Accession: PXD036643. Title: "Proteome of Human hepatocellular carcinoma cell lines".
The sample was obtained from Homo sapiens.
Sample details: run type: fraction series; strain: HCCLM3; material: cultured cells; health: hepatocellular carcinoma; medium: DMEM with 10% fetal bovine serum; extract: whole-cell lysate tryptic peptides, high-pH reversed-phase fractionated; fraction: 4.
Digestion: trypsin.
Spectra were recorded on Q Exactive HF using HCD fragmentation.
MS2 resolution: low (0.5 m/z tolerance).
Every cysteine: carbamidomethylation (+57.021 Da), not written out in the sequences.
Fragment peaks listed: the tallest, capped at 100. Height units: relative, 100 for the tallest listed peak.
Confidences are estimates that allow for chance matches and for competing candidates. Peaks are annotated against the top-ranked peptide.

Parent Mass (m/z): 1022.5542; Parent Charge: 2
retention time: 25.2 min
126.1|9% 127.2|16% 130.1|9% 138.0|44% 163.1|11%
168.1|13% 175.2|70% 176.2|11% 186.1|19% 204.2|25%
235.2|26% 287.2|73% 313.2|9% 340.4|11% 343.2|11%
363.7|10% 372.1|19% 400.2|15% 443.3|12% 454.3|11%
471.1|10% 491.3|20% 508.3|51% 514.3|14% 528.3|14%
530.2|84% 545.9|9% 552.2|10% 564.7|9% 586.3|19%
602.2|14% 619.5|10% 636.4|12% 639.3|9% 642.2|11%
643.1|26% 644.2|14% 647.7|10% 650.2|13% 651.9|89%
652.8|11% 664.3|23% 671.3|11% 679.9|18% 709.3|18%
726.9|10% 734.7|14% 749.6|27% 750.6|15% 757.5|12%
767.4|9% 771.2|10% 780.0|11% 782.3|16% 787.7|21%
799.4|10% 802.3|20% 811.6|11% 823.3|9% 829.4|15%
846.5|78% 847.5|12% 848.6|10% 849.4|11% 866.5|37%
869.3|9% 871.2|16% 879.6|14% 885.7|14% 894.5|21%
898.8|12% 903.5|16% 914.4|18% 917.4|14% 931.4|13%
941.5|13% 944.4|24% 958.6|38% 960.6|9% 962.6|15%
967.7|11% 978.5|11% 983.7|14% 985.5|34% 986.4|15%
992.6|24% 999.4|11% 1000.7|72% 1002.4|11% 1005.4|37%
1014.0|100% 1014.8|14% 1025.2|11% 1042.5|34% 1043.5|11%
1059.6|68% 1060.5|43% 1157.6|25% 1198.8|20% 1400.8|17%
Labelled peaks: y1 at 175.2 | y4 at 508.3 | y5 at 636.4 | y6 at 749.6 | y7 at 846.5 | y9 at 1059.6 | y9(2+) at 530.2 | y11(2+) at 651.9 | y16(2+) at 879.6 | b3 at 287.2 | b4 at 400.2 | b6 at 528.3 | b10 at 985.5 | b11 at 1042.5 | b12 at 1198.8 | y4-17 at 491.3 | y10-17 at 1157.6 | y12-17 at 1400.8 | b5-17 at 454.3 | a5 at 443.3 | prec-18(2+) at 1014.0 | y6+i at 750.6 | y7+i at 847.5 | b10+i at 986.4 | b11+i at 1043.5 | y9+i at 1060.5
Proposed peptide: TGQIAGVDKDGRPLQPHVR
P(correct): 99%
Formula: C87H146N30O27; Theoretical neutral mass: 2043.0974 Da; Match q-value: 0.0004; Organism: Homo sapiens; Peptide ends: one end was not made by the enzyme; Order not shown by the fragments: T1-Q3, A5-G6, V7-D8, K9-D10, P16-V18